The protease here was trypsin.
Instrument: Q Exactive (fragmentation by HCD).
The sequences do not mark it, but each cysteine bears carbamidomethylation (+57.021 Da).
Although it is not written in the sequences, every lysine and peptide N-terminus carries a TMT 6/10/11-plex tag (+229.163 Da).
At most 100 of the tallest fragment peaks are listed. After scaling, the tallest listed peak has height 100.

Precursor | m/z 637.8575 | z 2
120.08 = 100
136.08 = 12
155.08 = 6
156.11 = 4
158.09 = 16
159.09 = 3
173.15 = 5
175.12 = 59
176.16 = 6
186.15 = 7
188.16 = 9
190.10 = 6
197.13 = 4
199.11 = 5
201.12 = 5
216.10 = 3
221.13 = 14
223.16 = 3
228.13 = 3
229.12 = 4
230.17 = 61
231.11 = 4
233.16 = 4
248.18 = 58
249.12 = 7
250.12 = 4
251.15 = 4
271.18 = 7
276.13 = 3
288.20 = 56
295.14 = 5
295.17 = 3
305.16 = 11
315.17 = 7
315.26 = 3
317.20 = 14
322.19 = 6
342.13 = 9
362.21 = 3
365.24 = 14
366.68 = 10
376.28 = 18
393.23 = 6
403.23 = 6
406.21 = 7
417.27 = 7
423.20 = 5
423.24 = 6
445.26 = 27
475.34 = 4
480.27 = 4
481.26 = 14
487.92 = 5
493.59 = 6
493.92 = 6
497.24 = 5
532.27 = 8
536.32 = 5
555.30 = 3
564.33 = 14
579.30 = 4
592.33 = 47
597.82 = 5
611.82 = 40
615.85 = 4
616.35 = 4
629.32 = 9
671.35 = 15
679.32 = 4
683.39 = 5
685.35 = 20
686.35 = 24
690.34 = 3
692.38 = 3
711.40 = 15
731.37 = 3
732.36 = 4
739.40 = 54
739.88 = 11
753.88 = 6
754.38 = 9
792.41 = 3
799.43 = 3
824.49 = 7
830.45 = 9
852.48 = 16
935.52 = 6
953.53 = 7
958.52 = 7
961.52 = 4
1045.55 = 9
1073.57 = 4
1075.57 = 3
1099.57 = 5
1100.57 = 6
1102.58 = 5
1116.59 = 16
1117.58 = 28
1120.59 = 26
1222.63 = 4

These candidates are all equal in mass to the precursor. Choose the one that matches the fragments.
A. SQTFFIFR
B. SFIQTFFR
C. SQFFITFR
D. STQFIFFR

The answer is C. b and y ions matched in the spectrum: 7 for A, 5 for B, 13 for C and 5 for D.

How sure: confident
Fragment matches: 120.08 (F immonium); 158.09 (y1-NH3); 175.12 (y1); 230.17 (tag ion); 305.16 (y2-NH3); 317.20 (b1); 322.19 (y2); 362.21 (int FIT); 406.21 (y3-NH3); 417.27 (a2); 423.20 (int QFF); 423.24 (y3); 445.26 (b2); 536.32 (y4); 564.33 (a3); 592.33 (b3); 683.39 (y5); 711.40 (a4); 739.40 (b4); 824.49 (a5); 830.45 (y6); 852.48 (b5); 935.52 (b6-H2O); 953.53 (b6); 958.52 (y7)